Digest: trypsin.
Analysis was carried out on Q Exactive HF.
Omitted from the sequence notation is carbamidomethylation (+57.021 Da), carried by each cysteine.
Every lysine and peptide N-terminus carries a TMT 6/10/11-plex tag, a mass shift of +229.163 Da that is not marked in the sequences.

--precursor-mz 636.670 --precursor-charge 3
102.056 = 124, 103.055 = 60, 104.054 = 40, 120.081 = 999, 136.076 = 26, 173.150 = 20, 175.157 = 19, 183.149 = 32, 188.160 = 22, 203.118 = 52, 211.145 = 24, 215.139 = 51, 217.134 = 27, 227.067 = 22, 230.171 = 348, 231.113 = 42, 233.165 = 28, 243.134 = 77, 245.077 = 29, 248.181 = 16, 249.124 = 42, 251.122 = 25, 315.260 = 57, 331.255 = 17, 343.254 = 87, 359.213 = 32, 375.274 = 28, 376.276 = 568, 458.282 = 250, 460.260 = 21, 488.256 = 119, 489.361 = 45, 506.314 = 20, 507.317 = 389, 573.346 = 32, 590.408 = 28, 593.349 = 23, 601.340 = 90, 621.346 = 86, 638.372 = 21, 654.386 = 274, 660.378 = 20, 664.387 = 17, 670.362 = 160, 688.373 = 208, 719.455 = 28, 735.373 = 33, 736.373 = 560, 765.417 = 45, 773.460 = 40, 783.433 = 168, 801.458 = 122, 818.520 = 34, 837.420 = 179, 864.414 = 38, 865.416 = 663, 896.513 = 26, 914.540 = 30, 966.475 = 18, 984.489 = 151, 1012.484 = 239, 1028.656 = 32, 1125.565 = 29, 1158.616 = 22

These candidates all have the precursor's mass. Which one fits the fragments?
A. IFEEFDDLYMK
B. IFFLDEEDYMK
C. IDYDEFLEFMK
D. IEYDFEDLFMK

Select C (IDYDEFLEFMK).

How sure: 0.99
Peak annotations:
102.056,immonium E
104.054,immonium M
120.081,immonium F
136.076,immonium Y
215.139,LE-CO internal
227.067,DE-H2O internal
230.171,tag ion
243.134,LE internal
245.077,DE internal
315.260,a1
343.254,b1
376.276,y1
458.282,b2
507.317,y2
593.349,a3
621.346,b3
654.386,y3
736.373,b4
765.417,y4-H2O
783.433,y4
837.420,a5
865.416,b5
896.513,y5
984.489,a6
1012.484,b6
1125.565,b7